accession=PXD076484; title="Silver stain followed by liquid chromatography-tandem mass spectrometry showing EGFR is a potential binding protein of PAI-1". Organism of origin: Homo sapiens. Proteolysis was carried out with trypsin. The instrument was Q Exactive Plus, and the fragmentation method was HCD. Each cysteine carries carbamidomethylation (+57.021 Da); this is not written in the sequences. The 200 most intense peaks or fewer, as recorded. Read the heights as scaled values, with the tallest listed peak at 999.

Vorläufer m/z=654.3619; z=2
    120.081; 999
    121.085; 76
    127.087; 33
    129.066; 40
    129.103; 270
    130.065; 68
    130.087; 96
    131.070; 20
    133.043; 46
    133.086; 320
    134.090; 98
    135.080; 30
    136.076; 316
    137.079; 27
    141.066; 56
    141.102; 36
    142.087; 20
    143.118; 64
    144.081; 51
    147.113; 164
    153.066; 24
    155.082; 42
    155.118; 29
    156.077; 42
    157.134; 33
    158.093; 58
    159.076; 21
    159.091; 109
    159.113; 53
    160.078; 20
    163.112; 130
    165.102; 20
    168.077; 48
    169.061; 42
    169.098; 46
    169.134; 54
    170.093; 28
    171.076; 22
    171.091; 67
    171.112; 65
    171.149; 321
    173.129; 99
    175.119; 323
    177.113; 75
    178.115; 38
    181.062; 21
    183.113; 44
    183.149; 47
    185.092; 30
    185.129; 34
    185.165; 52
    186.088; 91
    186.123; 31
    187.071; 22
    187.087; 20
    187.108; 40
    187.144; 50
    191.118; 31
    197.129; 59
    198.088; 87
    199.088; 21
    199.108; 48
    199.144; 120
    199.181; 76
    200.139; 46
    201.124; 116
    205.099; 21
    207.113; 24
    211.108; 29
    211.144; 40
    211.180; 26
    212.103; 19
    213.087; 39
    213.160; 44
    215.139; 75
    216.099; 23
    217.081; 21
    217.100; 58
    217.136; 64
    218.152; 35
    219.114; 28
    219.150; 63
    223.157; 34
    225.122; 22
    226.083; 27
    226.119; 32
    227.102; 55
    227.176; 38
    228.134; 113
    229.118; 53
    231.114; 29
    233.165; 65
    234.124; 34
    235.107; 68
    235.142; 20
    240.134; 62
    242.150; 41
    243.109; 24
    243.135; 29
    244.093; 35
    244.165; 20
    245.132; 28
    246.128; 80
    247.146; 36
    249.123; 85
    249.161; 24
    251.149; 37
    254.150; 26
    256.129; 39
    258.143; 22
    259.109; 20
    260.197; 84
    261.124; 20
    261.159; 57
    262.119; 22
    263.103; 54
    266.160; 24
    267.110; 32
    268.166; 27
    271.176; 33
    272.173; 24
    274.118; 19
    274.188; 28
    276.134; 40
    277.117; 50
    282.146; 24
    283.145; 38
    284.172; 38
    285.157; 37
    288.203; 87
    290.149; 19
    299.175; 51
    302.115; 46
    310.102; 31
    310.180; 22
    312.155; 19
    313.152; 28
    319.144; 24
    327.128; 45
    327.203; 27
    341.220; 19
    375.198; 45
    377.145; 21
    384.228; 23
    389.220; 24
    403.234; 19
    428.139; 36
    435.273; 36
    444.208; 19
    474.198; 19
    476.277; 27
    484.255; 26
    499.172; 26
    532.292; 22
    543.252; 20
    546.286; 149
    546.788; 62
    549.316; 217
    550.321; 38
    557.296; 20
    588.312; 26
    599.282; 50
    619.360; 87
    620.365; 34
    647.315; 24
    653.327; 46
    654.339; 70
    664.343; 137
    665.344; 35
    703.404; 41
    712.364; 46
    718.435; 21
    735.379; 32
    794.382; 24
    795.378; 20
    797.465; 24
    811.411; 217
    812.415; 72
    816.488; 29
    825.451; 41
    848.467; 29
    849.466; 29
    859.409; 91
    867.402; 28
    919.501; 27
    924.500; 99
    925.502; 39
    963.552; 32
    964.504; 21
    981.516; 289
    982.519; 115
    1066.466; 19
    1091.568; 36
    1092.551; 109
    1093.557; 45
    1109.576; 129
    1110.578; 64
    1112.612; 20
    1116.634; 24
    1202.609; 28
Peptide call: VVQGLFDNFLR - very strong
Elemental formula: C61H94N16O16 | Explained intensity: 35% | Protein: Chromosome transmission fidelity protein 18 homolog (CHTF18, Q8WVB6) | Measured neutral mass: 1306.709 Da
Peaks accounted for: 120.08 -> immonium F | 121.09 -> immonium F M+1 | 158.09 -> y1-NH3 | 171.15 -> a2 | 175.12 -> y1 | 199.14 -> b2 | 271.18 -> y2-NH3 | 285.16 -> internal-VQG | 288.20 -> y2 | 299.18 -> internal-QGL | 310.18 -> b3-NH3 | 327.20 -> b3 | 377.15 -> internal-FDN | 384.23 -> b4 | 435.27 -> y3 | 532.29 -> y4-NH3 | 546.29 -> y9-H2O++ | 546.79 -> y9-H2O++ M+1 | 549.32 -> y4 | 550.32 -> y4 M+1 | 647.32 -> y5-NH3 | 664.34 -> y5 | 665.34 -> y5 M+1 | 794.38 -> y6-NH3 | 811.41 -> y6 | 812.42 -> y6 M+1 | 924.50 -> y7 | 925.50 -> y7 M+1 | 981.52 -> y8 | 982.52 -> y8 M+1 | 1091.57 -> y9-H2O | 1092.55 -> y9-NH3 | 1093.56 -> y9-NH3 M+1 | 1109.58 -> y9 | 1110.58 -> y9 M+1